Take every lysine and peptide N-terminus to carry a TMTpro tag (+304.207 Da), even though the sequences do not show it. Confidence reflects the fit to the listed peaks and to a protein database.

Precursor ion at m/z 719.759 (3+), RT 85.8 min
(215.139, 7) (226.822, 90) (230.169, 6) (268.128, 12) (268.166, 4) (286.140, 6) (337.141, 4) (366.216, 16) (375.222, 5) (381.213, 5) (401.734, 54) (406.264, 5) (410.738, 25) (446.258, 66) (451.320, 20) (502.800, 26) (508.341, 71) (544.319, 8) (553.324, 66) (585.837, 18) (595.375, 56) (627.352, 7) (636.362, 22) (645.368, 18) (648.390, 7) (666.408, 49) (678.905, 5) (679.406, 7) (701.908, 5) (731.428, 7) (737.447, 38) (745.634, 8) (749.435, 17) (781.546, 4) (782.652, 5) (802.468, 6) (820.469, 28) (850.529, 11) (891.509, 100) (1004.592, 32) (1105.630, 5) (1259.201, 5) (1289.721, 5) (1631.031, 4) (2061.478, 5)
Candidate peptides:
* TT[Formyl]LTAAITTTLAASGK (prob. 70%)
* TTLT[Formyl]AAITTTLAASGK (prob. 10%)
* T[Formyl]TLTAAITTTLAASGK (prob. 5%)
Neutral mass: 2156.255 Da
Identified fragments (first sequence):
(215.139, 7)[int. LT] (226.822, 90)[?] (230.169, 6)[?] (268.128, 12)[?] (268.166, 4)[?] (286.140, 6)[?] (337.141, 4)[?] (366.216, 16)[?] (375.222, 5)[?] (381.213, 5)[?] (401.734, 54)[?] (406.264, 5)[b1+] (410.738, 25)[?] (446.258, 66)[?] (451.320, 20)[y1+] (502.800, 26)[?] (508.341, 71)[y2+] (544.319, 8)[?] (553.324, 66)[?] (585.837, 18)[?] (595.375, 56)[y3+] (627.352, 7)[?] (636.362, 22)[?] (645.368, 18)[?] (648.390, 7)[b3+] (666.408, 49)[y4+] (678.905, 5)[?] (679.406, 7)[?] (701.908, 5)[?] (731.428, 7)[b4-H2O+] (737.447, 38)[y5+] (745.634, 8)[?] (749.435, 17)[b4+] (781.546, 4)[?] (782.652, 5)[?] (802.468, 6)[b5-H2O+] (820.469, 28)[b5+] (850.529, 11)[y6+] (891.509, 100)[b6+] (1004.592, 32)[b7+] (1105.630, 5)[b8+] (1259.201, 5)[?] (1289.721, 5)[b10-H2O+] (1631.031, 4)[?] (2061.478, 5)[?]

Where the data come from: Enzyme used for proteolysis: trypsin. Data were collected on Orbitrap Fusion Lumos.